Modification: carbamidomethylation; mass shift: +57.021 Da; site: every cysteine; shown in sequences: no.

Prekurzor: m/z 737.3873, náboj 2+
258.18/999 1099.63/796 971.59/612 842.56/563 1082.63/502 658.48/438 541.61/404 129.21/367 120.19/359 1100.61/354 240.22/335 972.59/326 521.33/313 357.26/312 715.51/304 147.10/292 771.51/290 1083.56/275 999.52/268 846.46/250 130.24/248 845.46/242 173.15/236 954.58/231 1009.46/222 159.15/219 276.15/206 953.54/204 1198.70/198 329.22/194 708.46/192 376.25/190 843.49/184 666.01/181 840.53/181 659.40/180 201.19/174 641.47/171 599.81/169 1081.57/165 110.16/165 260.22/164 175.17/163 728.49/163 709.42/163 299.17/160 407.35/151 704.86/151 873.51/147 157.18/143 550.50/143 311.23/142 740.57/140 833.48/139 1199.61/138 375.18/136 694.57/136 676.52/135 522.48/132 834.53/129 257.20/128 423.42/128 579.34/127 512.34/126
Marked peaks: 260.22 y2 +LK, 407.35 y3 +F, 521.33 y4 +N, 658.48 y5 +H, 771.51 y6 +L, 842.56 y7 +A, 971.59 y8 +E, 1099.63 y9 +Q, 550.50 y9^2+, 1198.70 y10 +V, 175.17 b2 +SS, 276.15 b3 +T, 375.18 b4 +V, 953.54 b9, 129.21 y1-H2O, 954.58 y8-NH3, 1082.63 y9-NH3, 157.18 b2-H2O, 258.18 b3-H2O, 357.26 b4-H2O, 147.10 a2 or y1, 641.47 y5-NH3 or y11-H2O^2+, 728.49 precursor-H2O^2+, 110.16 imm H, 120.19 imm F, 522.48 y4 13C, 659.40 y5 13C, 843.49 y7 13C, 972.59 y8 13C, 1083.56 y9-NH3 13C, 1100.61 y9 13C, 1199.61 y10 13C
Putative IDs: {"SSTVQEALHNFLK": "99%"}
Modifications: none | Monoisotopic mass: 1472.7623 Da | Precursor mass error: -1.6 ppm | Cleavages seen: 10 of 12 | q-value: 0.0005 | From protein: Regulator of microtubule dynamics protein 2 (RMDN2, Q96LZ7) | Measured neutral mass: 1472.760 Da

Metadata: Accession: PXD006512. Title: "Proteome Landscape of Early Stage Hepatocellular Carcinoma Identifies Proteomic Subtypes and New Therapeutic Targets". The specimen is from Homo sapiens. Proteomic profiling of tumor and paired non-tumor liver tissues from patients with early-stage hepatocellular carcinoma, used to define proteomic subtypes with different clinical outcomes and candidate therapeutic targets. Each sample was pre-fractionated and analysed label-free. Proteolysis was carried out with trypsin. Instrument used: Orbitrap Fusion. Fragmentation used: HCD. Expect fragment mass errors of up to 0.5 m/z.